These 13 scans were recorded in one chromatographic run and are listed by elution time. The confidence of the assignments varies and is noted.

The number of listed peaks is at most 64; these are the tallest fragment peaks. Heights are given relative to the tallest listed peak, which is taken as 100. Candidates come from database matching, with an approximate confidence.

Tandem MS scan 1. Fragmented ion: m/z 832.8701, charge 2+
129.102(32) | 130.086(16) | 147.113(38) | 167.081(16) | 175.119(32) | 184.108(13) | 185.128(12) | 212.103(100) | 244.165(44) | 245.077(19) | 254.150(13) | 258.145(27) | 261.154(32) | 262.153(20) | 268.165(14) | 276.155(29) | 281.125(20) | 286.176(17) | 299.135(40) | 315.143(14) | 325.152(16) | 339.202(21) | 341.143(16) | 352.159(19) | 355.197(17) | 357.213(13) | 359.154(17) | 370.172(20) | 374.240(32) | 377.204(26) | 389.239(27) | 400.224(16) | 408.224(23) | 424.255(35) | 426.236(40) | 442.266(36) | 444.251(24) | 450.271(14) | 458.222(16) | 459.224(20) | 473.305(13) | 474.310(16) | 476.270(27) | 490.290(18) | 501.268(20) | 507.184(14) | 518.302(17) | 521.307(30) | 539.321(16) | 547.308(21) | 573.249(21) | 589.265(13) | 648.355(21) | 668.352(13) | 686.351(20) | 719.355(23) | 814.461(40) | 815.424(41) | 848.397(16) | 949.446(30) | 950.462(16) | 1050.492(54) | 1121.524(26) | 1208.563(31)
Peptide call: EDPNSATTENDLTEK picked at isotope +1
ID confidence: 99%
Molecular formula: C66H106N18O32 | Bond coverage: 11 of 14
What each peak is:
y1-H2O+ 129.102
y1-NH3+ 130.086
y1+ 147.113
b2+ 245.077
y2-H2O+ 258.145
y2+ 276.155
int PNS-H2O 281.125
int PNS 299.135
int PNSA 370.172
y3+ 377.204
y4+ 490.290
y6+ 719.355
y7+ 848.397
y8+ 949.446
y9+ 1050.492
y10+ 1121.524
y11+ 1208.563

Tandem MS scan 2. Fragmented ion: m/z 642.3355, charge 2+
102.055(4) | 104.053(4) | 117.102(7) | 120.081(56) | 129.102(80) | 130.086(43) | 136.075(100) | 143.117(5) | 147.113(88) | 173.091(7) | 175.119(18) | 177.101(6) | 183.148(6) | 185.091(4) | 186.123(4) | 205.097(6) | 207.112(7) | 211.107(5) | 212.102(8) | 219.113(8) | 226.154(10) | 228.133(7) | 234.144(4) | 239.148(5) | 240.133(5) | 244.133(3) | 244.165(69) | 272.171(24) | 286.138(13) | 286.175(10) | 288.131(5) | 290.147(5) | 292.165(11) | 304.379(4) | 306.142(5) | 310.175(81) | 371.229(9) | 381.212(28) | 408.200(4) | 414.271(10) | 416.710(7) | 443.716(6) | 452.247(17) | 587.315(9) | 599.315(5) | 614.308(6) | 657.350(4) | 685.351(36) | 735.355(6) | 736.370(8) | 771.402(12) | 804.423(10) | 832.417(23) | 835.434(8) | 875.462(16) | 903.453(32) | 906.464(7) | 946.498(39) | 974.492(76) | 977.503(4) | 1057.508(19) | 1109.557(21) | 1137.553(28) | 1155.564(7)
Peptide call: KAEQVQ(deam)FAAYK
ID confidence: 55%
Not ruled out: KAEQ(deam)VQFAAYK - 45%
The fragments leave the site open.
Protein: Uncharacterized protein (PCOR1329_LOCUS41993, A0ABN9TSY4)
What each peak is, taking the likeliest candidate:
imm. E 102.055
imm. F 120.081
y1-H2O+ 129.102
y1-NH3+ 130.086
imm. Y 136.075
y1+ 147.113
int FA 219.113
int QV 228.133
int FAA 290.147
y2-H2O+ 292.165
int AAY 306.142
y2+ 310.175
y3+ 381.212
b7-NH3++ 408.200
b7++ 416.710
b8-NH3++ 443.716
y4+ 452.247
y5+ 599.315
a6+ 657.350
b6+ 685.351
a7+ 804.423
b7+ 832.417
a8+ 875.462
b8+ 903.453
a9+ 946.498
b9+ 974.492
a10+ 1109.557
b10+ 1137.553
y10+ 1155.564

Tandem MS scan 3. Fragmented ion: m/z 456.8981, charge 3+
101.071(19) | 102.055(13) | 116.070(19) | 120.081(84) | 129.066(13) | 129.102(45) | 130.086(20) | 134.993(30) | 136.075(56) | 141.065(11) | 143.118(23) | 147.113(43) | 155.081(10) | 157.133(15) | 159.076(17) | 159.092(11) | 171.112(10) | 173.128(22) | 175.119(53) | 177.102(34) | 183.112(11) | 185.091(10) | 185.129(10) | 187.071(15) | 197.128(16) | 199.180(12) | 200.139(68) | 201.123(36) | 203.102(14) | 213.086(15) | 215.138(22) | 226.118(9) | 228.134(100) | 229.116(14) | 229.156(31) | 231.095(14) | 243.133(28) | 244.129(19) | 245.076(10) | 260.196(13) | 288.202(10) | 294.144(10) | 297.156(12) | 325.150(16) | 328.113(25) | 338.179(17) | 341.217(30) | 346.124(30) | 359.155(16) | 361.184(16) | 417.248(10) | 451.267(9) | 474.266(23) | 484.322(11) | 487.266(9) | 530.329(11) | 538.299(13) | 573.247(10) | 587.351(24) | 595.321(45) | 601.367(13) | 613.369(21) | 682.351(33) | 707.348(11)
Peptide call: TEDINISGSLYR picked at isotope +1
ID confidence: 99%
Molecular formula: C58H94N16O22 | Bond coverage: 9 of 11
What each peak is:
imm. E 102.055
imm. Y 136.075
y1+ 175.119
a2+ 203.102
b2-H2O+ 213.086
b2+ 231.095
b3-H2O+ 328.113
y2+ 338.179
int INI 341.217
b3+ 346.124
y3+ 451.267
y4+ 538.299
b5+ 573.247
y5+ 595.321
y6+ 682.351

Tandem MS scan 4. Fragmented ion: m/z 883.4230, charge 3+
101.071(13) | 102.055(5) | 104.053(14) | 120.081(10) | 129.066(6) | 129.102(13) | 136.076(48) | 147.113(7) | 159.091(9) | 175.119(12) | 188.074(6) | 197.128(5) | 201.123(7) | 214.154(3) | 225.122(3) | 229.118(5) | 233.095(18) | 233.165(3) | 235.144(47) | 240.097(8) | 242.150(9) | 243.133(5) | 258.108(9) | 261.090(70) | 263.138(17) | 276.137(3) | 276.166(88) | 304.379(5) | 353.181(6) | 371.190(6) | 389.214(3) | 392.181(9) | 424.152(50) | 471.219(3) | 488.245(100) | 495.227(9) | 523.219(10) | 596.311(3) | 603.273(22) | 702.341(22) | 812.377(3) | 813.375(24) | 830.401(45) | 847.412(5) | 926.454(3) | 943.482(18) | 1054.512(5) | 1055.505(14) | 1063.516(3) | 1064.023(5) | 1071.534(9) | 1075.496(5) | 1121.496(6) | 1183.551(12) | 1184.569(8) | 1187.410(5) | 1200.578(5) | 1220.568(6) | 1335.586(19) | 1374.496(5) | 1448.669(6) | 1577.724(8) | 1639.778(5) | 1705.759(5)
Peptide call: no reliable match

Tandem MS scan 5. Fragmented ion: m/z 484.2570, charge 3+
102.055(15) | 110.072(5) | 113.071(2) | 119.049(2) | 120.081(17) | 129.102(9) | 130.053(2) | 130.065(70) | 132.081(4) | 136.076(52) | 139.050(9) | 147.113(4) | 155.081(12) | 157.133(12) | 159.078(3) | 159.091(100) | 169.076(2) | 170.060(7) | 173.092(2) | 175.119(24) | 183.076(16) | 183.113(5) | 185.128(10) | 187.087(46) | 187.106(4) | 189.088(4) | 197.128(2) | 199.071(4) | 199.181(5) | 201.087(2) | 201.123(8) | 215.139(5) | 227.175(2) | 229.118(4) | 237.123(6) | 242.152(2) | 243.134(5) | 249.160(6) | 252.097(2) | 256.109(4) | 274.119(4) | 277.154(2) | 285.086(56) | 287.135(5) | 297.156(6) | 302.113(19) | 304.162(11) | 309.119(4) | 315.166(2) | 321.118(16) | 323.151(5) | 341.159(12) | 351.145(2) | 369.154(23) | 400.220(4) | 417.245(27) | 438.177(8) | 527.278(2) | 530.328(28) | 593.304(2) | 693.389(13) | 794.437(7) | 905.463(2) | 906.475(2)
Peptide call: LAEGGVETYLIER picked at isotope +1
ID confidence: 99%
Molecular formula: C64H104N16O22 | Bond coverage: 8 of 12
What each peak is:
imm. E 102.055
imm. Y 136.076
a2+ 157.133
y1+ 175.119
b2+ 185.128
y2-NH3+ 287.135
y2+ 304.162
y3-NH3+ 400.220
y3+ 417.245
b6+ 527.278
y4+ 530.328
y5+ 693.389
y6+ 794.437
y7-H2O+ 905.463
y7-H2O+ 13C 906.475

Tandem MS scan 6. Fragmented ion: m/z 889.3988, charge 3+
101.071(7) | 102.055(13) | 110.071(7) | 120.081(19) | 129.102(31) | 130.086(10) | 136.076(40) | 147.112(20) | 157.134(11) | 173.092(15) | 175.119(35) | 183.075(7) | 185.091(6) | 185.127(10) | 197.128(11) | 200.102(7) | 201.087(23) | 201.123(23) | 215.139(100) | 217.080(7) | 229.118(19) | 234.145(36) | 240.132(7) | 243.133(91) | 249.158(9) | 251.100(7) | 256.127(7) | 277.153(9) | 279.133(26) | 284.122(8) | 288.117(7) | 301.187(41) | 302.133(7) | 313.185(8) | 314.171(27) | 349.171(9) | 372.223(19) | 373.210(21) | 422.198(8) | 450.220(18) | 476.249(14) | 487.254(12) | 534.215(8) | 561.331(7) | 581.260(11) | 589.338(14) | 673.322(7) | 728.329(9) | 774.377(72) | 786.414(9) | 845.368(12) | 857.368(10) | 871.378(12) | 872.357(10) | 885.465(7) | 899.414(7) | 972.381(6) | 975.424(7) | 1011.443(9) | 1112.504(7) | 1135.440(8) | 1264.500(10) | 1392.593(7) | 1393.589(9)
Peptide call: LEAETTASEAAAQKEYDEFMTDSK picked at isotope +1
ID confidence: 99%
Molecular formula: C112H173N27O46S | Bond coverage: 12 of 23 | Protein: Uncharacterized protein (PCOR1329_LOCUS19155, A0ABN9RBY0)
What each peak is:
imm. Q 101.071
imm. E 102.055
imm. F 120.081
y1-H2O+ 129.102
y1-NH3+ 130.086
imm. Y 136.076
y1+ 147.112
int TA 173.092
int EA-H2O 183.075
int AQ 200.102
int EA 201.087
a2+ 215.139
int SE 217.080
y2+ 234.145
b2+ 243.133
int AET-H2O 284.122
int ASE 288.117
int AET 302.133
b3+ 314.171
y3+ 349.171
y4+ 450.220
y5+ 581.260
y6+ 728.329
y7+ 857.368
y17++ 975.424
y10+ 1264.500
y11+ 1392.593
y11+ 13C 1393.589

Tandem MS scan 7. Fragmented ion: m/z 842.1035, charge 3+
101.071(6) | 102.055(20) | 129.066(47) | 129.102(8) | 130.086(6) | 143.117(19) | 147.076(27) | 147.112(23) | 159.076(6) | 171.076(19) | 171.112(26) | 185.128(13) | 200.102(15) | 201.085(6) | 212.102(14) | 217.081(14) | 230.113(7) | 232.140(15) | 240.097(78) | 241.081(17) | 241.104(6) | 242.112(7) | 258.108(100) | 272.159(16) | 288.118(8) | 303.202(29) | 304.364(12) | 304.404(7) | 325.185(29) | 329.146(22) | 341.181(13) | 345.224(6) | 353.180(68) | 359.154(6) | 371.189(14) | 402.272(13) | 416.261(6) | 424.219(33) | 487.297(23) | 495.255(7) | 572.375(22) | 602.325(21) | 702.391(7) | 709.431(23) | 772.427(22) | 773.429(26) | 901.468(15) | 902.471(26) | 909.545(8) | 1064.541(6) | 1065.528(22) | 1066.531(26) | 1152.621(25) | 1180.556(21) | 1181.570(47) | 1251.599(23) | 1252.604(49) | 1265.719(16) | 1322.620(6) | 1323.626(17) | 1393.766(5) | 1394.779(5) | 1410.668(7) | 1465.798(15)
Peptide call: EQIAASEAQEAQLNESIHGLVGVK picked at isotope +3
ID confidence: 85%
Molecular formula: C107H177N31O39 | Bond coverage: 11 of 23 | Protein: Uncharacterized protein (PCOR1329_LOCUS23340, A0ABN9RVA1)
What each peak is:
imm. Q 101.071
a1+ 102.055
y1-H2O+ 129.102
y1-NH3+ 130.086
int GL-CO 143.117
y1+ 147.112
int AS 159.076
int GL 171.112
int IA 185.128
int AQ 200.102
int EA 201.085
int SE 217.081
a2+ 230.113
b2-H2O+ 240.097
b2-NH3+ 241.081
b2+ 258.108
int ASE 288.118
y3+ 303.202
int EAQ 329.146
b3-H2O+ 353.180
int AASE 359.154
b3+ 371.189
y4+ 402.272
b4-H2O+ 424.219
b5-H2O+ 495.255
y6+ 572.375
y7+ 709.431
y9+ 909.545
y11+ 1152.621
y12+ 1265.719
y13+ 1393.766
y13+ 13C 1394.779

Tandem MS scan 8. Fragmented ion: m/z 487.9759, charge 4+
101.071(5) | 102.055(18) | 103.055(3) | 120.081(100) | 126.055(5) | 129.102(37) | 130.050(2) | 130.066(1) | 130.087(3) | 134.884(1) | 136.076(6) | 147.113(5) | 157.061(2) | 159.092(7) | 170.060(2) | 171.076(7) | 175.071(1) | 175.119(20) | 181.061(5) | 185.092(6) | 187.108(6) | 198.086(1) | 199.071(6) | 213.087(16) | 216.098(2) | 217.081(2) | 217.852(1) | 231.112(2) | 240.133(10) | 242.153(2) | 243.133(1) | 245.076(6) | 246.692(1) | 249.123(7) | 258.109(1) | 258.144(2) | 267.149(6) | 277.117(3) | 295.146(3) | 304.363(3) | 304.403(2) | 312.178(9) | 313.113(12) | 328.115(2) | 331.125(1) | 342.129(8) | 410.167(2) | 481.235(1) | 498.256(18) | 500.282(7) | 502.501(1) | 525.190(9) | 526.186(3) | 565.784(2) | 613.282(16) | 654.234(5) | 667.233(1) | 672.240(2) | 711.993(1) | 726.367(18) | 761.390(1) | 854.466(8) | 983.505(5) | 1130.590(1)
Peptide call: unknown

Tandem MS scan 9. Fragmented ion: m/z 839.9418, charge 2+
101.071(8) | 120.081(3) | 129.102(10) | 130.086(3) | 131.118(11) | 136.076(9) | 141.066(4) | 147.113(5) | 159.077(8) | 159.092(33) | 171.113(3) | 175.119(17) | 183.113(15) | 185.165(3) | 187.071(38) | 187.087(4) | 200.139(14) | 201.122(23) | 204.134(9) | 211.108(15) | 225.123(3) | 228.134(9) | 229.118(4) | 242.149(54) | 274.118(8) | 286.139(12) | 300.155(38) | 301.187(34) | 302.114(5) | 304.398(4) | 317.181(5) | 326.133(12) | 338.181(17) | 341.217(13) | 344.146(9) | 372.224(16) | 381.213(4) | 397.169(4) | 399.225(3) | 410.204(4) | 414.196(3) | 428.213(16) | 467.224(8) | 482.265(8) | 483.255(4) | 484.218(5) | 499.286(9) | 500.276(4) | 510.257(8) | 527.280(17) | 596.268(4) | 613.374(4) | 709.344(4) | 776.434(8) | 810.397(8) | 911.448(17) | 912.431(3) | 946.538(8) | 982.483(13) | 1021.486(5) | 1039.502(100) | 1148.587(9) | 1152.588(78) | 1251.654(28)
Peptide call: unidentified

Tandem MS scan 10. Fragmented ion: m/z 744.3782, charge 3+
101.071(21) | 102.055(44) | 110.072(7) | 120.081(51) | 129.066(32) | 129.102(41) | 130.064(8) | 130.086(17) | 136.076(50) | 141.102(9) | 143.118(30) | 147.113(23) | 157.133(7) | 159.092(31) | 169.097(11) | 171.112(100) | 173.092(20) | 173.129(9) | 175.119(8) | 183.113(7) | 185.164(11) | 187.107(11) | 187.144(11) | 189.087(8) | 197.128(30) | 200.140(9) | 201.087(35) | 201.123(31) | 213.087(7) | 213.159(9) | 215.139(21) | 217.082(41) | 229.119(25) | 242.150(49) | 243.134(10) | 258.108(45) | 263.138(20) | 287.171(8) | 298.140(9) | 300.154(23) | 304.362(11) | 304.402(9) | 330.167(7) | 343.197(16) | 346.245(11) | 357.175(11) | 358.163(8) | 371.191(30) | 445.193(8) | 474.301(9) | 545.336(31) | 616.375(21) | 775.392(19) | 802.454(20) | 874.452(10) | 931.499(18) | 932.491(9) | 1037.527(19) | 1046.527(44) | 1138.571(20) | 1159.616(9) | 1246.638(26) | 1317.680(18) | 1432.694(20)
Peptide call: LGAEVSELDASIDEWAAQGK(me)K
ID confidence: 85%
Molecular formula: C97H155N25O35 | Bond coverage: 15 of 20 | Protein: Methyltransferase domain-containing protein (PCOR1329_LOCUS35167, A0ABN9T3K1)
What each peak is:
imm. Q 101.071
imm. E 102.055
y1-H2O+ 129.102
y1-NH3+ 130.086
a2+ 143.118
y1+ 147.113
imm. W 159.092
b2+ 171.112
b3+ 242.150
int GAE 258.108
int AEV 300.154
int SEL 330.167
a4+ 343.197
y3+ 346.245
int GAEV 357.175
int ELD 358.163
b4+ 371.191
int EVSE 445.193
y4+ 474.301
y5+ 545.336
y6+ 616.375
y7+ 802.454
y8+ 931.499
y9+ 1046.527
y10+ 1159.616
y11+ 1246.638
y12+ 1317.680
y13+ 1432.694

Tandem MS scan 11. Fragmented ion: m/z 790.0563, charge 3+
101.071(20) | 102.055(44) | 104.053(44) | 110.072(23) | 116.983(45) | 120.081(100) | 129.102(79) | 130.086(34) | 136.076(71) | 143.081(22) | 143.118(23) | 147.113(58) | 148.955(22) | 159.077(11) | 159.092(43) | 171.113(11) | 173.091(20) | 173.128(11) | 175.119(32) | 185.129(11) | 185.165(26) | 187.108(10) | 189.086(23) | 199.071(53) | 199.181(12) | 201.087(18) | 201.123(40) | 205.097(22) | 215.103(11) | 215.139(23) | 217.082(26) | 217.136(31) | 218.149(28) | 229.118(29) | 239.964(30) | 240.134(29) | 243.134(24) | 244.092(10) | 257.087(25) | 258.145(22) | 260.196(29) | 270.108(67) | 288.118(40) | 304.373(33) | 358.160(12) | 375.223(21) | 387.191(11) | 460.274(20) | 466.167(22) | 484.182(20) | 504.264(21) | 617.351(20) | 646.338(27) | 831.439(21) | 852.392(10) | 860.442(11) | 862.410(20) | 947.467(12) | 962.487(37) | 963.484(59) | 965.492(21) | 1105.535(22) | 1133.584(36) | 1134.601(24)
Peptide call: DTAVSLGFEIQTGTDDVASLEAK picked at isotope +1
ID confidence: 90%
Molecular formula: C101H163N25O40 | Bond coverage: 8 of 22 | Protein: WW domain-containing protein (PCOR1329_LOCUS79673, A0ABN9XTH4)
What each peak is:
imm. Q 101.071
imm. E 102.055
imm. F 120.081
y1-H2O+ 129.102
y1-NH3+ 130.086
y1+ 147.113
a2+ 189.086
b2-H2O+ 199.071
y2-NH3+ 201.123
b2+ 217.082
y2+ 218.149
int AVS-H2O 240.134
int AVS 258.145
b3-H2O+ 270.108
b3+ 288.118
b4+ 387.191
y4+ 460.274
y9+ 947.467
y11+ 1105.535

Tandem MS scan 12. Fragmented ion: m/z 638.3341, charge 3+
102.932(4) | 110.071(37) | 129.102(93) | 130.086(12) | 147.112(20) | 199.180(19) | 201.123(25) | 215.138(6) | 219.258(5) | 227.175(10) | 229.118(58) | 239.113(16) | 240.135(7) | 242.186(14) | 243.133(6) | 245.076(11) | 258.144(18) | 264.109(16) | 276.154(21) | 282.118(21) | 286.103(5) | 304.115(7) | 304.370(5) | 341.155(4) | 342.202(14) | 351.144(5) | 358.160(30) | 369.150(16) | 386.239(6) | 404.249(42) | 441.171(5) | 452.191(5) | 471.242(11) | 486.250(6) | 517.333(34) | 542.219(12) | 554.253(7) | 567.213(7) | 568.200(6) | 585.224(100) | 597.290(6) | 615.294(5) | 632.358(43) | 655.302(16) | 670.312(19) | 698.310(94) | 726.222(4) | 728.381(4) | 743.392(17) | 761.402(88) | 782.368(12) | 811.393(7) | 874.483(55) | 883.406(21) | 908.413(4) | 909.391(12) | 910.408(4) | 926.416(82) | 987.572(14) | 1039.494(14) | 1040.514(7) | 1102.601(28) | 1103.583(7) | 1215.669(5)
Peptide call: (carb)-THSTDILDLLEDLKEK
ID confidence: 45%
Not ruled out: (carb)-THSTDILDLLEDIKEK - 45%
The sequence fits with Ile and with Leu.
What each peak is, taking the likeliest candidate:
imm. H 110.071
y1-H2O+ 129.102
y1-NH3+ 130.086
y1+ 147.112
int IL-CO 199.180
int DI-CO 201.123
int LE-CO 215.138
int IL 227.175
int DI 229.118
int LK 242.186
int LE 243.133
int ED 245.076
y2-H2O+ 258.144
b2-H2O+ 264.109
y2+ 276.154
b2+ 282.118
int STD-H2O 286.103
int STD 304.115
a3+ 341.155
int DIL 342.202
b3-H2O+ 351.144
int LED 358.160
b3+ 369.150
y3-H2O+ 386.239
y3+ 404.249
int HSTD 441.171
b4-H2O+ 452.191
int DLLE 471.242
int EDLK 486.250
y4+ 517.333
b5-H2O+ 567.213
b5+ 585.224
y5+ 632.358
a6+ 670.312
b6+ 698.310
y6-H2O+ 743.392
y6+ 761.402
b7+ 811.393
y7+ 874.483
b8-H2O+ 908.413
b8+ 926.416
y8+ 987.572
b9+ 1039.494
y9+ 1102.601
y10+ 1215.669

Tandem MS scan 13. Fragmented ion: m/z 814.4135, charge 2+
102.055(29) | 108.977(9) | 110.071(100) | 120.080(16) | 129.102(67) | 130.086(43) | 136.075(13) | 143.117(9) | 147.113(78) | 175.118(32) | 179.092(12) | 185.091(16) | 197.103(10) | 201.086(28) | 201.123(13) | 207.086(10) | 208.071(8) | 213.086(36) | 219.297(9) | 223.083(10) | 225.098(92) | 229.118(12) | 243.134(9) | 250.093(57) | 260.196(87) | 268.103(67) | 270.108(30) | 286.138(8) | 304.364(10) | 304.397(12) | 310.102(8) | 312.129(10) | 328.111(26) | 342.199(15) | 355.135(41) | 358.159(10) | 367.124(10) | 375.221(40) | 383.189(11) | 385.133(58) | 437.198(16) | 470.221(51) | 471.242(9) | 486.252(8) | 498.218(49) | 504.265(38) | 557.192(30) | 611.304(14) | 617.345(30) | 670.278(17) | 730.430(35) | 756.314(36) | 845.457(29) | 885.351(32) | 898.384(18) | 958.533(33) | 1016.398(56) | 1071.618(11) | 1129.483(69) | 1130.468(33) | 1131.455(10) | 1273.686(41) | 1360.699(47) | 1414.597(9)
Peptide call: (carb)-SHSSDILDLLEDLK
ID confidence: 90%
Molecular formula: C69H114N18O27 | Bond coverage: 11 of 13
What each peak is:
imm. E 102.055
imm. H 110.071
y1-H2O+ 129.102
y1-NH3+ 130.086
y1+ 147.113
int HS-CO 197.103
int DI-CO 201.123
int HS-H2O 207.086
int HS 225.098
int DI 229.118
int LE 243.134
b2-H2O+ 250.093
y2+ 260.196
b2+ 268.103
int HSS 312.129
int DIL 342.199
b3+ 355.135
int LED 358.159
y3+ 375.221
int DLLE 471.242
y4-H2O+ 486.252
y4+ 504.265
b5+ 557.192
y5+ 617.345
b6+ 670.278
y6+ 730.430
y7+ 845.457
b8+ 898.384
y8+ 958.533
y9+ 1071.618
y11+ 1273.686
y12+ 1360.699

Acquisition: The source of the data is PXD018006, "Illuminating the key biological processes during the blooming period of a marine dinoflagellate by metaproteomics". The material is from Prorocentrum donghaiense. Experimental condition: material: cells (field phytoplankton); setting: coastal sea, dinoflagellate bloom area; extract: tryptic peptides, high-pH reversed-phase fraction. Protease used: trypsin. Instrument and fragmentation method: Q Exactive HF, HCD.